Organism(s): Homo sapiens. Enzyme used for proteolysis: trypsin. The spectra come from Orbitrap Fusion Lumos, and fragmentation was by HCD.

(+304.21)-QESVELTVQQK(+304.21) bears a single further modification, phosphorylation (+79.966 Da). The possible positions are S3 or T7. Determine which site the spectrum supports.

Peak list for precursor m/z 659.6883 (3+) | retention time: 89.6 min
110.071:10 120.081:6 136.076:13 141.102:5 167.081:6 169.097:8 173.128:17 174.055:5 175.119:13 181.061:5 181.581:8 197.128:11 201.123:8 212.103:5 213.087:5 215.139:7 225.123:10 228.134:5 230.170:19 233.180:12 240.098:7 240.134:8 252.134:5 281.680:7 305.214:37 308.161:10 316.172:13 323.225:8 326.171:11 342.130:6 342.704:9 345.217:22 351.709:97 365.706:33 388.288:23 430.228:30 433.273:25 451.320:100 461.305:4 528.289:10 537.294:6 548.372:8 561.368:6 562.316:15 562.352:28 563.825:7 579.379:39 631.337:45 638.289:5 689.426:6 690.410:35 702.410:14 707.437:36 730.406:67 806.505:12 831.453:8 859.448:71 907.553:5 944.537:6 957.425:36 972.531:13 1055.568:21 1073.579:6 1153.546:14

The assignment to S3 agrees with y5 at 907.553 and b5 at 957.425, while the assignment to T7 does not. The site is S3, and the peptide is written (+304.21)-QES(+79.97)VELTVQQK(+304.21).

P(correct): 0.99
Interpreted peaks:
| m/z | ion |
|---|---|
| 451.320 | y1 |
| 579.379 | y2 |
| 707.437 | y3 |
| 806.505 | y4 |
| 907.553 | y5 |
| 433.273 | b1 |
| 562.316 | b2 |
| 957.425 | b5 |
| 561.368 | y2-H2O |
| 562.352 | y2-NH3 |
| 281.680 | y2-NH3++ |
| 689.426 | y3-H2O |
| 690.410 | y3-NH3 |
| 631.337 | b3-H3PO4 |
| 730.406 | b4-H3PO4 |
| 859.448 | b5-H3PO4 |
| 972.531 | b6-H3PO4 |
| 1073.579 | b7-H3PO4 |
| 1153.546 | b7-H2O |
| 173.128 | internal-TV-CO |
| 197.128 | internal-LT-H2O |
| 201.123 | internal-TV |
| 215.139 | internal-LT |
| 228.134 | internal-VQ |
| 305.214 | cleaved tag |